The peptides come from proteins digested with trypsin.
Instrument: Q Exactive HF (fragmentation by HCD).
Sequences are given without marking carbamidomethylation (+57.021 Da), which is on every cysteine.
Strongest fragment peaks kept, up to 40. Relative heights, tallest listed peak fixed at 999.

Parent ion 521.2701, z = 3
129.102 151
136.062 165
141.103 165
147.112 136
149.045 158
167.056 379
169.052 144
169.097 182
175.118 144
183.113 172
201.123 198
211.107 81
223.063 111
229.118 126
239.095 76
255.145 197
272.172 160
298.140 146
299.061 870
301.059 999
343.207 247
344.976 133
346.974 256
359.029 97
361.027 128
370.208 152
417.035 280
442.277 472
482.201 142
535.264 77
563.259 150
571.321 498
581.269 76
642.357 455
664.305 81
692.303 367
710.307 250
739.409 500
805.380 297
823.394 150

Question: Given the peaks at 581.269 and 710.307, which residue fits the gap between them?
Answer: The spacing of 129.038 matches glutamate (E), whose residue mass is 129.043.

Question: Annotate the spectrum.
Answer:
- y1, 175.118
- y2, 272.172
- y3, 343.207
- y4, 442.277
- y5, 571.321
- y6, 642.357
- y7, 739.409
- y7^2+, 370.208
- b2, 229.118
- b5, 581.269
- b6, 710.307
- b7, 823.394
- y2-NH3, 255.145
- b2-H2O, 211.107
- b5-H2O, 563.259
- b6-H2O, 692.303
- b7-H2O, 805.380
- a2, 201.123
- internal PA-CO, 141.103
- internal PA, 169.097
- internal PAE, 298.140
- internal TNHE, 482.201

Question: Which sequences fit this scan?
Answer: EVTNHEIPAEVAPR (99%)

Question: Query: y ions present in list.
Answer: y1, y2, y3, y4, y5, y6 and y7.

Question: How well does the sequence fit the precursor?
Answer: m/z (calc) = 521.2705; error = -0.7 ppm.

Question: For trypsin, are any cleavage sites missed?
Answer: Count: 0.